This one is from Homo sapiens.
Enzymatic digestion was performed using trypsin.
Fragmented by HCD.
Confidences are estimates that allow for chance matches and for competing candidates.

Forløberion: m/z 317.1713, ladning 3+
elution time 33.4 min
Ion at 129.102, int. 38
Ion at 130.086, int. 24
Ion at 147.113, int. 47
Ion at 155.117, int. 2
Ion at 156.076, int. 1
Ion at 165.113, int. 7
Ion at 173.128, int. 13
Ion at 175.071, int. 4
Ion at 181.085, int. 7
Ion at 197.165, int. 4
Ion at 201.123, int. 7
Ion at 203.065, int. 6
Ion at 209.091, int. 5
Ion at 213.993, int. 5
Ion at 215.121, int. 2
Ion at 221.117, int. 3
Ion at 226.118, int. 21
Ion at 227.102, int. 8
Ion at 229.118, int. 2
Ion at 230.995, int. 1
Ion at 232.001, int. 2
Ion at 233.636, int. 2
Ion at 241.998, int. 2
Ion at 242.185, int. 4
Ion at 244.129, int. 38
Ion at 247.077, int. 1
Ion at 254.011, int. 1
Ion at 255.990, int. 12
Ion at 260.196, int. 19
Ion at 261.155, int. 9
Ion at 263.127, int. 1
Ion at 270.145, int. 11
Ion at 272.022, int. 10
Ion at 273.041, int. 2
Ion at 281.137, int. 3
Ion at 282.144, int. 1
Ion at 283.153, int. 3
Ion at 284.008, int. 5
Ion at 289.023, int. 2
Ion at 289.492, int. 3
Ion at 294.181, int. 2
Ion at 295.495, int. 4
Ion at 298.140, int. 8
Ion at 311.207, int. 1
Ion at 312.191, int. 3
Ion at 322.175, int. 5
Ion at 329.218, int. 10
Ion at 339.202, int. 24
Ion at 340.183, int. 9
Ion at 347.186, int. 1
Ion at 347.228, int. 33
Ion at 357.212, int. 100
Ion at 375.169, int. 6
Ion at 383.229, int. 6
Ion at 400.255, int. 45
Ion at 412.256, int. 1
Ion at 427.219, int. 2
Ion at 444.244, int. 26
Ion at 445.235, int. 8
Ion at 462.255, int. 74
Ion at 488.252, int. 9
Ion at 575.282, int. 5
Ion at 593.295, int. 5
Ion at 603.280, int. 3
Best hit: KDIMDSLK
Match probability: 99%
Formula: C40H72N10O14S | Matched intensity: 74% | Bonds covered: 6 of 7 | Measured neutral mass: 948.492 Da | Residues the ladder does not order: K1-D2
Marked peaks:
Ion at 129.102, int. 38 = y1-H2O
Ion at 130.086, int. 24 = y1-NH3
Ion at 147.113, int. 47 = y1
Ion at 155.117, int. 2 = unassigned
Ion at 156.076, int. 1 = unassigned
Ion at 165.113, int. 7 = y3-H2O++
Ion at 173.128, int. 13 = SL-CO internal
Ion at 175.071, int. 4 = DS-CO internal
Ion at 181.085, int. 7 = unassigned
Ion at 197.165, int. 4 = unassigned
Ion at 201.123, int. 7 = SL internal
Ion at 203.065, int. 6 = DS internal
Ion at 209.091, int. 5 = unassigned
Ion at 213.993, int. 5 = unassigned
Ion at 215.121, int. 2 = unassigned
Ion at 221.117, int. 3 = unassigned
Ion at 226.118, int. 21 = b2-H2O
Ion at 227.102, int. 8 = b2-NH3
Ion at 229.118, int. 2 = DI internal
Ion at 230.995, int. 1 = unassigned
Ion at 232.001, int. 2 = unassigned
Ion at 233.636, int. 2 = unassigned
Ion at 241.998, int. 2 = unassigned
Ion at 242.185, int. 4 = y2-H2O
Ion at 244.129, int. 38 = b2
Ion at 247.077, int. 1 = MD internal
Ion at 254.011, int. 1 = unassigned
Ion at 255.990, int. 12 = unassigned
Ion at 260.196, int. 19 = y2
Ion at 261.155, int. 9 = unassigned
Ion at 263.127, int. 1 = unassigned
Ion at 270.145, int. 11 = unassigned
Ion at 272.022, int. 10 = unassigned
Ion at 273.041, int. 2 = unassigned
Ion at 281.137, int. 3 = unassigned
Ion at 282.144, int. 1 = unassigned
Ion at 283.153, int. 3 = unassigned
Ion at 284.008, int. 5 = unassigned
Ion at 289.023, int. 2 = unassigned
Ion at 289.492, int. 3 = unassigned
Ion at 294.181, int. 2 = unassigned
Ion at 295.495, int. 4 = unassigned
Ion at 298.140, int. 8 = unassigned
Ion at 311.207, int. 1 = unassigned
Ion at 312.191, int. 3 = unassigned
Ion at 322.175, int. 5 = unassigned
Ion at 329.218, int. 10 = a3
Ion at 339.202, int. 24 = b3-H2O
Ion at 340.183, int. 9 = b3-NH3
Ion at 347.186, int. 1 = unassigned
Ion at 347.228, int. 33 = y3
Ion at 357.212, int. 100 = b3
Ion at 375.169, int. 6 = unassigned
Ion at 383.229, int. 6 = unassigned
Ion at 400.255, int. 45 = unassigned
Ion at 412.256, int. 1 = unassigned
Ion at 427.219, int. 2 = unassigned
Ion at 444.244, int. 26 = y4-H2O
Ion at 445.235, int. 8 = unassigned
Ion at 462.255, int. 74 = y4
Ion at 488.252, int. 9 = b4
Ion at 575.282, int. 5 = y5-H2O
Ion at 593.295, int. 5 = y5
Ion at 603.280, int. 3 = b5